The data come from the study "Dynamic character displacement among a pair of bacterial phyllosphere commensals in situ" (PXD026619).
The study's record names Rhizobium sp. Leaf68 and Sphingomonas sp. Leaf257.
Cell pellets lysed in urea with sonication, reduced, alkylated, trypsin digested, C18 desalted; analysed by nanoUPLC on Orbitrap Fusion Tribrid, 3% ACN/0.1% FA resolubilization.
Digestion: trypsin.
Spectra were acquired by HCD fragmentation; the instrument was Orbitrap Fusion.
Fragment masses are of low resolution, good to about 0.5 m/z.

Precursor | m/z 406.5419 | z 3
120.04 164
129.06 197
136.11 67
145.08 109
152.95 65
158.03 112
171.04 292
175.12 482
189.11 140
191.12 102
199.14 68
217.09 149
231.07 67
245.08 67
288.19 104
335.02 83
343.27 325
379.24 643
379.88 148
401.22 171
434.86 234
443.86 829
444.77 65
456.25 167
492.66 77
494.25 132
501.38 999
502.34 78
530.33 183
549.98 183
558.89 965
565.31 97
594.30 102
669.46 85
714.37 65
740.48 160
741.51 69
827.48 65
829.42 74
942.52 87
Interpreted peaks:
175.12,y1
288.19,y2
145.08,y2++
401.22,y3
530.33,y4
379.24,y6++
443.86,y7++
501.38,y8++
558.89,y9++
217.09,b2
231.07,b4++
740.48,y6-NH3
434.86,y7-H2O++
549.98,y9-H2O++
199.14,b2-H2O
189.11,a2
741.51,y6-NH3 13C
Candidate: TDDEARELLR
Estimated confidence: 99%
PTMs: none
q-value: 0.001
Source protein: Large ribosomal subunit protein uL5 (rplE, A0A147HZW6)
Position in protein: 166-175
Stretches of unproven order: A5-R6